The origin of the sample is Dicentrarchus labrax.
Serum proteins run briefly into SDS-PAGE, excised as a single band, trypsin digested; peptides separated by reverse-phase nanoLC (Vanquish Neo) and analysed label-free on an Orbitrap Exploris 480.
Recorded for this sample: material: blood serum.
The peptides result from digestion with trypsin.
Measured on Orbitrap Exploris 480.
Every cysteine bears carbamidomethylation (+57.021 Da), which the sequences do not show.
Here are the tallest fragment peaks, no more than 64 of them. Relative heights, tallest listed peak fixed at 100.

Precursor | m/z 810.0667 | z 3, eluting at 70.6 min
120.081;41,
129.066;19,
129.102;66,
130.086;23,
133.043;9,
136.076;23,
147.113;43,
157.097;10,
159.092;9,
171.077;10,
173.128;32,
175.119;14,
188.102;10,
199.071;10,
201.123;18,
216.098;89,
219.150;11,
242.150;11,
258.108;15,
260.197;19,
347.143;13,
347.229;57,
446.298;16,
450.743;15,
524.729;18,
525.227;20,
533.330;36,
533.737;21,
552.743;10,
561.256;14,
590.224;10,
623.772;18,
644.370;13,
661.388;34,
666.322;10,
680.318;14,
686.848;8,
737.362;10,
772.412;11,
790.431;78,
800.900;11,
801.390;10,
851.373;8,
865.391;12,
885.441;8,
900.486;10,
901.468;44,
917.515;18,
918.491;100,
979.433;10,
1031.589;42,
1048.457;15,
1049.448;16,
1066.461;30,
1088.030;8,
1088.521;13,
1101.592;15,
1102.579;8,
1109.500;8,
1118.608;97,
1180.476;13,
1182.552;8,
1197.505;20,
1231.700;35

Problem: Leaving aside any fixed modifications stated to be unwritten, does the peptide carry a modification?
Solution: No, there is none to report.

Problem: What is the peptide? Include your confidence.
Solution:
1) TNMENKFNSMLSLQEQSVSLK [99%]

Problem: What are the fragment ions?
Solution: 918.491 (y8); 1118.608 (y10); 216.098 (b2); 790.431 (y7); 129.102 (y1-H2O); 347.229 (y3); 901.468 (y8-NH3); 147.113 (y1); 120.081 (immonium F); 533.330 (y5); 1231.700 (y11); 661.388 (y6); 173.128 (LS-CO internal); 1066.461 (b9); 130.086 (y1-NH3); 533.737 (b9++); 1197.505 (b10); 525.227 (b9-NH3++); 260.197 (y2); 524.729 (b9-H2O++); 201.123 (LS internal); 1049.448 (b9-NH3); 446.298 (y4); 258.108 (QE internal); 1048.457 (b9-H2O); 450.743 (y8-H2O++); 1101.592 (y10-NH3); 347.143 (b3); 644.370 (y6-NH3); 1180.476 (b10-NH3); 865.391 (b7); 242.150 (LQ internal); 772.412 (y7-H2O); 900.486 (y8-H2O); 199.071 (b2-NH3); 979.433 (b8); 590.224 (b5); 188.102 (a2)

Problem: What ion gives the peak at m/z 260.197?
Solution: The identity of the m/z 260.197 peak is y2: the last 2 residues (LK), charge 1+.